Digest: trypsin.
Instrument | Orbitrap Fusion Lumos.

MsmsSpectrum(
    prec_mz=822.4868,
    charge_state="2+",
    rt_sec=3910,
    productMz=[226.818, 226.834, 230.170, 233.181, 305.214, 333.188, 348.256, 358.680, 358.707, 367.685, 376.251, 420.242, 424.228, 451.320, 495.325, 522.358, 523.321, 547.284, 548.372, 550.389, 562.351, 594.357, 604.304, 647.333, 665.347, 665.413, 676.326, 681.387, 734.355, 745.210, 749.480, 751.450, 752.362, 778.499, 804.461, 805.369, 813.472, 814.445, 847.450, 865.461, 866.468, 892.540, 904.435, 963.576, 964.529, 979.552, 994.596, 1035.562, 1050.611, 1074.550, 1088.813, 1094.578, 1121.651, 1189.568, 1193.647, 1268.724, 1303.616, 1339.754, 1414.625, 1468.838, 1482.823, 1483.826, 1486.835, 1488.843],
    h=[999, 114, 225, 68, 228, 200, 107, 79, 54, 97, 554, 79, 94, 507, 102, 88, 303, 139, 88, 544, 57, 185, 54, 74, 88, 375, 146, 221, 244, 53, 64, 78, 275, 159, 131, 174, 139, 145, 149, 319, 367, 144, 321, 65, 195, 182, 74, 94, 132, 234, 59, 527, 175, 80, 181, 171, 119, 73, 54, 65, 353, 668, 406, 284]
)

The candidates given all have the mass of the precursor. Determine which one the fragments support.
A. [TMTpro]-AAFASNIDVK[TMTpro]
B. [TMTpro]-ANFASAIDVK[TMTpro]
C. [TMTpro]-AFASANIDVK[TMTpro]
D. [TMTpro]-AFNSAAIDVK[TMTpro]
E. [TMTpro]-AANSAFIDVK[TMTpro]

Chosen: C ([TMTpro]-AFASANIDVK[TMTpro]).

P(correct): 99%
Marked peaks: 451.32 y1, 550.39 y2, 665.41 y3, 778.50 y4, 892.54 y5, 963.58 y6, 1050.61 y7, 1121.65 y8, 1268.72 y9, 376.25 b1, 523.32 b2, 594.36 b3, 681.39 b4, 866.47 b6, 979.55 b7, 1094.58 b8, 1193.65 b9, 348.26 a1, 495.33 a2, 813.47 precursor-H2O(2+), 305.21 cleaved tag
Likely co-fragmented peptide: [TMTpro]-DSGTSIVAQNDGIVEEVDASR, charge 3, m/z 822.75; its peaks: 333.19 y3, 547.28 y5, 665.35 b4, 676.33 y6, 805.37 y7, 865.46 b6, 904.44 y8, 964.53 b7, 1035.56 b8, 1189.57 y11, 1303.62 y12